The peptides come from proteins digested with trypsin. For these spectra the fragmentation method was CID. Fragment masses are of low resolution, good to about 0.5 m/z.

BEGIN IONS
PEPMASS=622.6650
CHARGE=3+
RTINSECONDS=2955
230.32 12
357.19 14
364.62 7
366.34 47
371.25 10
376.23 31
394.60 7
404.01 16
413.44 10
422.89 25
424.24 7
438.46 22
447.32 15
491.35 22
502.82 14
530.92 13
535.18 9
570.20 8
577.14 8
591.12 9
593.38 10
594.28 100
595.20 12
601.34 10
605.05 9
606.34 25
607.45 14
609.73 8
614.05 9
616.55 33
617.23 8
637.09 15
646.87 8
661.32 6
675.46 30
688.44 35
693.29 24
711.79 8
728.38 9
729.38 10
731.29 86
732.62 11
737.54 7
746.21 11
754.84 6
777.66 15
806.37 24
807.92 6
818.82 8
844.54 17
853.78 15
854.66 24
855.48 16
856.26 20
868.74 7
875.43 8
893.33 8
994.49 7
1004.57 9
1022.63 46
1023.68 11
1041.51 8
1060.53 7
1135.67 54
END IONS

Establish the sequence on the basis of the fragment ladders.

From precursor m/z 622.6650 and charge 3+, the neutral mass comes to 1864.973 Da.

With water plus a proton (19.018) as the starting point, the y ladder from the C-terminus reads:
y1 376.23: +357.21 = K(+229.16)
y2 491.35: +115.12 = D
y3 594.28: +102.93 = C
y4 731.29: +137.01 = H
y5 844.54: +113.25 = L/I
y7 1060.53: +215.99 = a gap (could be D + T, or E + S, in either order)
Taking the last y ion from MH+ leaves 805.45 = a gap, not read here

b ladder from the N-terminus, baseline proton = 1.007:
b? 535.18: +534.17 = a gap, not read here
b? 606.34: +71.16 = A
b? 693.29: +86.95 = S
b? 806.37: +113.08 = L/I
b? 893.33: +86.96 = S
b? 1022.63: +129.30 = E
b? 1135.67: +113.04 = L/I

These steps get as far as <gap 534.17>ASLSELHCDK(+229.16), leaving the gaps open. I and L are not distinguished.

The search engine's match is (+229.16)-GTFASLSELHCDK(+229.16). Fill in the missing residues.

534.17 = (+229.16)-GTF (calculated 534.300)
The whole peptide comes to 1864.976 Da, against 1864.973 measured.

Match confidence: 99%
Matched peaks:
594.28  y3
731.29  y4
1135.67  b9
366.34  y4²⁺
1022.63  b8
688.44  b11²⁺
616.55  precursor-H2O³⁺
376.23  y1
675.46  b5-H2O
606.34  b4
422.89  y5²⁺
693.29  b5
806.37  b6
491.35  y2
438.46  b7-H2O²⁺
844.54  y5
404.01  b6²⁺
447.32  b7²⁺
637.09  b10²⁺
502.82  b8-H2O²⁺
530.92  y7²⁺
595.20  y3+i
746.21  b12²⁺
1023.68  b8+i
535.18  b3
875.43  b7-H2O
893.33  b7
577.14  y3-NH3
1060.53  y7